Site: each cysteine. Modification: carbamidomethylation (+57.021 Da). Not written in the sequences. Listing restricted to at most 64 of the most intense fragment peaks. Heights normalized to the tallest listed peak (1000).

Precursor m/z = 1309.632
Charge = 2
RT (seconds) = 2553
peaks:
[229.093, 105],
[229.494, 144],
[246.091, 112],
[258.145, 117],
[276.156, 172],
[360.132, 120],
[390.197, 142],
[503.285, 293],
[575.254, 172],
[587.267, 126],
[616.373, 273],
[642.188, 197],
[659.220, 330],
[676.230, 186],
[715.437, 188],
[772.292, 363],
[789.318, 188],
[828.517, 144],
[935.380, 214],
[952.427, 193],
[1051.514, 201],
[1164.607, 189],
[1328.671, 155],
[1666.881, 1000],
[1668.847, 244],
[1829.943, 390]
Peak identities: 229.093 = int(NN); 246.091 = int(MN); 258.145 = y2-H2O+; 276.156 = y2+; 360.132 = int(MNN); 390.197 = y3+; 503.285 = y4+; 616.373 = y5+; 659.220 = b6-NH3+; 676.230 = b6+; 715.437 = y6+; 772.292 = b7-NH3+; 789.318 = b7+; 828.517 = y7+; 1666.881 = y14+; 1829.943 = y15+
Best hit: SDMNNNIYPNTFDTYLVILNEK
Confidence: good, 90%
Other possibilities: none
Modified residues: none
Molecular formula: C116H176N28O39S
Theoretical neutral mass: 2617.2370 Da
Backbone bonds with an ion: 9 of 21
Neutral mass: 2617.249 Da
Order taken from the database: S1-N6, P9-Y15, E21-K22

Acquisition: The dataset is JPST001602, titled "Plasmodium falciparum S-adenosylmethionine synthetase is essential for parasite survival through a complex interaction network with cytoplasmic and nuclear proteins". Conditions of this sample: organism: Plasmodium falciparum; strain: NF54; extract: streptavidin pull-down of biotinylated proteins; method: nanoLC-MS/MS Orbitrap Exploris 480 DDA positive mode. Cleaved with trypsin. How were the ions fragmented? By HCD.